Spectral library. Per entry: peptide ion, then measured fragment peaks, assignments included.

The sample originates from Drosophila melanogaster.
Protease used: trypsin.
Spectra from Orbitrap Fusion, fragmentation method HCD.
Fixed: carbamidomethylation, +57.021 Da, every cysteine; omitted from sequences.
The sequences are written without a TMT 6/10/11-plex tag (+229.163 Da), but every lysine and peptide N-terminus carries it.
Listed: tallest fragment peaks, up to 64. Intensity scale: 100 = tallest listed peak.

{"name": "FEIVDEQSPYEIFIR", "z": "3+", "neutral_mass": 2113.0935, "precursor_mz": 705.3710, "mzs": [120.081,136.076,144.287,152.040,152.087,169.097,175.119,185.056,197.128,201.124,207.930,227.961,230.170,233.128,240.098,245.077,272.788,317.448,328.229,341.204,376.275,390.165,418.636,429.310,435.271,473.833,477.226,489.359,505.318,506.281,548.357,602.443,606.372,619.364,677.398,718.436,770.532,817.406,833.461,840.463,843.791,856.315,857.567,930.491,937.515,962.503,1024.551,1095.828,1138.581,1385.736,1491.573,1555.491], "intensities": [51,29,14,13,14,23,33,13,21,15,13,100,85,26,14,27,13,16,13,15,83,18,14,17,16,16,14,19,35,49,31,17,25,75,17,28,41,85,95,28,14,15,15,35,59,20,19,19,14,16,18,15], "assignment": ["F immonium","Y immonium","","","","","y1","","","","","","whole tag","","","","","","","","","int PYE","","","y3","","","","","b2","y4","","","b3","y5","b4","","","b5","y6","","","","","y7","b6","y8","","","","",""]}
Probability correct: 99%

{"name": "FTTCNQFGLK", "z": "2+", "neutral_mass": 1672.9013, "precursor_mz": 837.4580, "mzs": [110.071,120.081,133.043,136.075,159.091,159.133,175.119,176.159,186.152,188.160,214.118,227.955,227.966,229.166,230.170,271.128,292.108,342.177,349.244,376.275,377.238,385.172,450.290,478.287,489.359,535.308,546.381,547.344,551.338,579.332,693.450,739.362,815.950,821.505,825.413,828.953,829.445,853.406,854.407,870.434,871.435,900.516,935.549,936.553,953.470,981.466,982.470,1095.927,1096.579,1128.531,1129.536,1185.554,1186.560,1196.631,1197.625,1297.682,1298.672,1299.640,1317.650,1445.747,1498.770,1499.762,1516.784,1519.793], "intensities": [19,9,4,10,10,4,6,7,3,11,8,6,5,3,100,9,4,3,12,32,19,3,4,10,6,3,17,7,5,7,12,6,3,4,4,4,6,7,12,4,5,8,4,5,9,7,11,3,4,4,7,4,12,3,6,3,8,8,3,8,4,6,31,9], "assignment": ["","F immonium","C(cam) immonium","","","","","","","","","","","","whole tag","","","","a1","y1","b1","","a2","b2","y2","","y3","","a3","b3","y4","b4","","y5","a5","","","b5","","","","","y6","","a6","b6","","","","b7","","b8","","y8","","y9","","","","","","","",""]}
Probability correct: 99%

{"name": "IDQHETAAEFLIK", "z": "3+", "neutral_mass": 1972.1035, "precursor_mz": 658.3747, "mzs": [110.071,120.081,120.125,136.076,158.092,173.092,175.119,201.087,227.961,230.170,249.098,249.108,261.160,266.125,277.118,301.208,315.260,329.686,334.673,343.254,348.205,353.196,362.203,366.210,373.172,376.275,412.727,426.724,454.245,455.235,457.297,458.281,468.243,475.307,477.248,489.359,503.761,505.318,512.767,545.314,548.285,558.345,570.383,586.340,602.443,603.801,612.808,613.308,628.386,660.373,696.406,722.532,723.398,749.512,756.452,797.422,878.552,900.499,939.961,949.592,1122.676,1512.115,1555.575,1754.788], "intensities": [100,27,3,6,5,7,4,9,15,49,6,3,6,4,5,5,7,3,4,4,25,5,45,4,5,62,10,41,12,10,9,54,36,5,29,54,19,4,15,7,13,7,6,73,20,4,10,10,4,5,6,4,14,15,4,5,7,7,4,11,4,3,4,4], "assignment": ["H immonium","F immonium","","","","int TA","","int AE","","whole tag","","","int FL","int QH","int EF","","a1","","","b1","","b4-H2O++","b4++","","int ETAA","y1","","b5++","","","","b2","b6-H2O++","","b6++","y2","b7-H2O++","","b7++","","b8++","a3","","b3","y3","b9-H2O++","b9++","b9++ 13C","","","","","b4","y4","","","y5","","","y6","","","",""]}
Probability correct: 99%

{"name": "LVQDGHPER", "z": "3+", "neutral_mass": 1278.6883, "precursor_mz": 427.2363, "mzs": [110.071,112.087,115.086,116.070,120.080,136.075,143.118,150.066,156.076,157.133,158.092,160.143,167.092,175.119,178.061,195.087,199.107,201.110,213.087,213.097,227.102,230.170,269.124,287.134,304.161,314.145,315.259,331.217,343.253,351.719,370.171,376.275,383.203,384.187,387.197,399.291,401.213,414.327,417.244,432.265,442.322,459.349,460.259,491.248,531.334,538.273,550.260,559.329,567.778,570.380,575.790,576.291,584.356,595.293,602.324,626.316,668.382,672.412,685.407,710.320,742.429,765.389,838.378,977.467], "intensities": [100,5,4,4,3,17,11,2,7,2,6,3,11,50,2,7,5,2,3,4,5,26,3,3,5,2,8,2,27,2,4,7,2,8,6,17,51,4,3,2,21,5,10,4,2,4,3,5,3,7,3,9,2,8,2,2,3,3,20,4,14,2,2,3], "assignment": ["H immonium","R-NH3 immonium","","","","","","","","","y1-NH3","","int GH-CO","y1","","int GH","int PE-CO","y3++","","","int PE","whole tag","","y2-NH3","y2","","a1","","b1","","","","y3-H2O","y3-NH3","","","y3","a2","","","b2","","","","","y4","","","","b3","","","","y5","","","b4-NH3","","b4","y6","b5","","y7",""]}
Probability correct: 99%